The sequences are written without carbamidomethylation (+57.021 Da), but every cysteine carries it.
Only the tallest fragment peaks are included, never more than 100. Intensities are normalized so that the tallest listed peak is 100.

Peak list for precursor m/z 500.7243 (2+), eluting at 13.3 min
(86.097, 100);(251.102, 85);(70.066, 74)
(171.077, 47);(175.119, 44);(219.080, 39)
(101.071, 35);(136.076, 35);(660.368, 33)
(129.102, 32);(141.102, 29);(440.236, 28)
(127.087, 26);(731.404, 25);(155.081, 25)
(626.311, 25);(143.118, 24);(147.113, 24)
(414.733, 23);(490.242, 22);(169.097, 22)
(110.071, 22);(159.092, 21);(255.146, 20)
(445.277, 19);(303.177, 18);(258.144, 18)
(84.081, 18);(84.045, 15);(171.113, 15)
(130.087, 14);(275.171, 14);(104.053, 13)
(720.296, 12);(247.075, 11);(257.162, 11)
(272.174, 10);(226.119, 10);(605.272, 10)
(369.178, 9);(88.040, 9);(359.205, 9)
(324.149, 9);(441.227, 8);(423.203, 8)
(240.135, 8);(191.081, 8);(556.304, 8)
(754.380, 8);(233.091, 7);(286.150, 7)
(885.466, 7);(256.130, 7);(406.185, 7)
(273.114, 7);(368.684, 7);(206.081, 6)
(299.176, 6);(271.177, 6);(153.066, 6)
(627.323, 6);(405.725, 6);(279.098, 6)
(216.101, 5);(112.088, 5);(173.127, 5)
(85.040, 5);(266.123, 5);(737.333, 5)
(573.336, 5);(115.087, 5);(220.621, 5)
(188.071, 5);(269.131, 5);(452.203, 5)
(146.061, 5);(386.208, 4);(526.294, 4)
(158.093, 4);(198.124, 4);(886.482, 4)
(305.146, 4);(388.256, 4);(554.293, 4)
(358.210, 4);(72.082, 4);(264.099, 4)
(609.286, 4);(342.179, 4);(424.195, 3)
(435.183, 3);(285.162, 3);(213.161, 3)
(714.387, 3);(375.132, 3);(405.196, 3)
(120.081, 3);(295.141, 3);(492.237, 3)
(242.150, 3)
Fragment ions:
175.119	y1 +R
303.177	y2 +Q
440.236	y3 +H
626.311	y4 +W
754.380	y5 +Q
247.075	b2 +DM
375.132	b3 +Q
158.093	y1-17
286.150	y2-17
423.203	y3-17
609.286	y4-17
305.146	y4-17^2
369.178	y5-17^2
88.040	a1
219.080	a2
84.045	imm. Q-17
101.071	imm. Q
104.053	imm. M
110.071	imm. H
112.088	imm. R-17
159.092	imm. W
Proposed peptide: DMQWHQR
Estimated probability: 0.99
Modifications: none
Chemical formula: C42H61N15O12S
Theoretical neutral mass: 999.4345 Da
Precursor mass error: -0.4 ppm
Matched intensity: 24%
Source protein: Beta-crystallin B2 (Crybb2, P62696)
Position in protein: 192-198
Protein's organism: Mus musculus
Neutral mass: 999.434 Da

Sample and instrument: Biological source: Mus musculus. Recorded for this sample: strain: C57BL/6J; material: retina; extract: global proteome (no glycan enrichment). Enzyme used for proteolysis: trypsin. Fragmentation: HCD; instrument: LTQ Orbitrap Velos.